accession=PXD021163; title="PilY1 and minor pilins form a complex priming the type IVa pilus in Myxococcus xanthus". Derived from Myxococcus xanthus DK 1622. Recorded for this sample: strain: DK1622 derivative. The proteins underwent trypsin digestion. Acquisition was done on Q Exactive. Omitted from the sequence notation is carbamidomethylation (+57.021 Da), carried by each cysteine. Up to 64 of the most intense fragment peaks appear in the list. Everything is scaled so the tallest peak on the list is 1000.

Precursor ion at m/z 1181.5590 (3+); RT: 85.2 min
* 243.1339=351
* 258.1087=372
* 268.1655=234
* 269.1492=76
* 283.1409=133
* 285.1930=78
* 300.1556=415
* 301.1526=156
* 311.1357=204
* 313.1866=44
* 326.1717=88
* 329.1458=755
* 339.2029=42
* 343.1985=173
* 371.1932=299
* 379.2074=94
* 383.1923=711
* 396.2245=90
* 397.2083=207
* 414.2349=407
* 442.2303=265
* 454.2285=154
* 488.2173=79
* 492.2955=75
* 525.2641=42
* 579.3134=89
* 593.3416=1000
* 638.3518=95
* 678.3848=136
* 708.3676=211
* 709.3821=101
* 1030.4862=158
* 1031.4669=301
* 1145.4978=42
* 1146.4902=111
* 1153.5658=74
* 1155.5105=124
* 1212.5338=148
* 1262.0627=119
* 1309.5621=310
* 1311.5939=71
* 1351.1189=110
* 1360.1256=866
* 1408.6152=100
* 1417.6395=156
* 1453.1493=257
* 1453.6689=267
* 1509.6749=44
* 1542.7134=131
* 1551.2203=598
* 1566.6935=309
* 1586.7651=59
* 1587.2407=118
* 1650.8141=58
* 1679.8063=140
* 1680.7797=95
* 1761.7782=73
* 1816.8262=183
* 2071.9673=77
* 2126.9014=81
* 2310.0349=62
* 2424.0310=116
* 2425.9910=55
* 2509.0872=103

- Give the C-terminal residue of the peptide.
  R, that is, arginine.

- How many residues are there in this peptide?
  32 residues.

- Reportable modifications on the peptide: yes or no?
  Yes. Present: deamidation on N27.

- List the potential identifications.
  IEGAAPVADPVVNTNYDHLGTVYDCYN[+0.9840]TLFGR (prob. 0.99)

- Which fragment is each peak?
  y5 = 593.3416, y23^2 = 1360.1256, int. EGAA = 329.1458, int. PVAD = 383.1923, y27^2 = 1551.2203, b3 = 300.1556, a5 = 414.2349, int. EGA = 258.1087, b2 = 243.1339, y10 = 1309.5621, y13 = 1566.6935, y8 = 1031.4669, b4 = 371.1932, b5 = 442.2303, y25^2 = 1453.1493, int. APV = 268.1655, y6 = 708.3676, y15 = 1816.8262, a4 = 343.1985, y24^2 = 1417.6395, y20^2 = 1212.5338, y14 = 1679.8063, y27-17^2 = 1542.7134, y19^2 = 1155.5105, y21^2 = 1262.0627, y20 = 2424.0310, y9 = 1146.4902, y23-18^2 = 1351.1189, b8 = 709.3821, y11 = 1408.6152, b7 = 638.3518, y3 = 379.2074, int. PVADPV = 579.3134, y4 = 492.2955, y22^2 = 1311.5939, y19 = 2310.0349, y28^2 = 1586.7651, int. VVN = 313.1866, y12 = 1509.6749, int. AAPV = 339.2029

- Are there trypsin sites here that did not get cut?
  Zero missed sites.

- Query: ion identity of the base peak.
  The identity of the m/z 593.3416 peak is y5: the last 5 residues (TLFGR), charge 1+.

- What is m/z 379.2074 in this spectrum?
  Ion y3 is the peak at m/z 379.2074: the last 3 residues (FGR), charge 1+.